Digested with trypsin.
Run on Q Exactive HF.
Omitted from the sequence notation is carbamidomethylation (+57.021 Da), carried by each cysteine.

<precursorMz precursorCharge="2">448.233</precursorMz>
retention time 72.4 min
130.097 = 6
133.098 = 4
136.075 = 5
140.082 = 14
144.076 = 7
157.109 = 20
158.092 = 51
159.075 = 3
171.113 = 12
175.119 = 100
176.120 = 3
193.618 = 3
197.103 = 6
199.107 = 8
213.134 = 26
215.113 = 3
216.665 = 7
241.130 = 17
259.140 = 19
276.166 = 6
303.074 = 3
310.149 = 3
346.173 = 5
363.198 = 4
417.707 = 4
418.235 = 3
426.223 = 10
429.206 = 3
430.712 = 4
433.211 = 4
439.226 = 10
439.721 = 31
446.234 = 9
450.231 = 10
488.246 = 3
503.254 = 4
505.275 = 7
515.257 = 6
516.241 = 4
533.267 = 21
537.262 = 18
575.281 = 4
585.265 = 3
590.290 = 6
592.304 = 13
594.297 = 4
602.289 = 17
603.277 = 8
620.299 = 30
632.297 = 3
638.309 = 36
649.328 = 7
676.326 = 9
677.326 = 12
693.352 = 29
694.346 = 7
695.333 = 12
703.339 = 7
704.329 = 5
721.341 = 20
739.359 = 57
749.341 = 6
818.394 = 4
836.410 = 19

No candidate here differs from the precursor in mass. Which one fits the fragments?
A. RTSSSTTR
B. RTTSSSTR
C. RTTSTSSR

B, sequence RTTSSSTR. How many b and y ions does each candidate match? 6 for A, 11 for B and 7 for C.

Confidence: 0.99
Peak identities: 175.119 y1; 276.166 y2; 363.198 y3; 450.231 y4; 537.262 y5; 638.309 y6; 739.359 y7; 446.234 b4; 533.267 b5; 620.299 b6; 721.341 b7; 157.109 y1-H2O; 158.092 y1-NH3; 259.140 y2-NH3; 346.173 y3-NH3; 241.130 b2-NH3; 429.206 b4-NH3; 515.257 b5-H2O; 516.241 b5-NH3; 602.289 b6-H2O; 603.277 b6-NH3; 703.339 b7-H2O; 505.275 a5; 592.304 a6; 693.352 a7; 439.226 p-H2O(2+); 439.721 p-NH3(2+); 176.120 y1+i